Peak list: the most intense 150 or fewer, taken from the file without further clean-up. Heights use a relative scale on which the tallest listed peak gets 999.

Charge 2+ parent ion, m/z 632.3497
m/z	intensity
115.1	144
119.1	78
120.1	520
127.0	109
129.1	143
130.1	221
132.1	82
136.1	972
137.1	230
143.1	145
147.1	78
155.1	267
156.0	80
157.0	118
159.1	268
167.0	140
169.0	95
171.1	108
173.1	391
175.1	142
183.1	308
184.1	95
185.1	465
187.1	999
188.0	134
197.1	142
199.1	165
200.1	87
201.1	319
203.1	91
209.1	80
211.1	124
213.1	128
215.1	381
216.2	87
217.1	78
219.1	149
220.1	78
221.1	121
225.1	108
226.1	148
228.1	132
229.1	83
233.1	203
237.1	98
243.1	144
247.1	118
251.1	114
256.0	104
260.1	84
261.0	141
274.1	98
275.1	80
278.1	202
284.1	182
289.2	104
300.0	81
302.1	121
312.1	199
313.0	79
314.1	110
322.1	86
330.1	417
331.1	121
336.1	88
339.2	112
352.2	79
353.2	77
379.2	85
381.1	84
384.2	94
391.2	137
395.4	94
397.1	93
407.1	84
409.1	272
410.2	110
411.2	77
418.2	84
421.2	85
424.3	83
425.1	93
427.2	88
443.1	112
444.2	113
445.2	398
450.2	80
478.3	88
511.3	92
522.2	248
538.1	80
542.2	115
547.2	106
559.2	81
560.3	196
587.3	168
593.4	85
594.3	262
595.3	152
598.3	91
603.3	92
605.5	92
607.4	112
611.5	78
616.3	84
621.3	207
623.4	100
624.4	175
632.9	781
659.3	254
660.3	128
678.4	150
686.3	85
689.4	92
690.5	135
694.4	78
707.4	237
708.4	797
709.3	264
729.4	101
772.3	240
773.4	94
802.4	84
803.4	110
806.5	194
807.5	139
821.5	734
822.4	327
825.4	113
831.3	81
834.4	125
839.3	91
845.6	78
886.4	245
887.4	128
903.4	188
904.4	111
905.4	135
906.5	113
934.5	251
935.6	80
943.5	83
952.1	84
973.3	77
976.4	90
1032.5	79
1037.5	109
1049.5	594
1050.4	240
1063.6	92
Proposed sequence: EAEILSVLSHR[Label:13C(6)15N(4)]
Estimated probability: 99%
Next best: nothing close
Modifications: a heavy SILAC label on R11
Precursor error: -0.8 ppm
Share of listed intensity explained: 23%
Bond coverage: 9 of 10
Protein match: Mitogen-activated protein kinase kinase kinase 20 (MAP3K20, Q9NYL2)
Residues: 53-63
Order not fixed by the main ion series: E1-A2
Annotated peaks:
173.1: a2
183.1: b2-H2O
185.1: y1
201.1: b2
312.1: b3-H2O
322.1: y2
330.1: b3
391.2: y3-H2O
409.1: y3
425.1: b4-H2O
443.1: b4
522.2: y4
621.3: y5
623.4: precursor-H2O++
708.4: y6
709.3: y6 13C
821.5: y7
822.4: y7 13C
934.5: y8
935.6: y8 13C
1063.6: y9

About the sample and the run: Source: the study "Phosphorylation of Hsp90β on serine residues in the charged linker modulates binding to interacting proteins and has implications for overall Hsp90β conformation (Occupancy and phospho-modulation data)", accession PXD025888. Organism: Homo sapiens. Data acquired on Orbitrap Fusion. The fragment scans are low resolution (about ±0.5 m/z).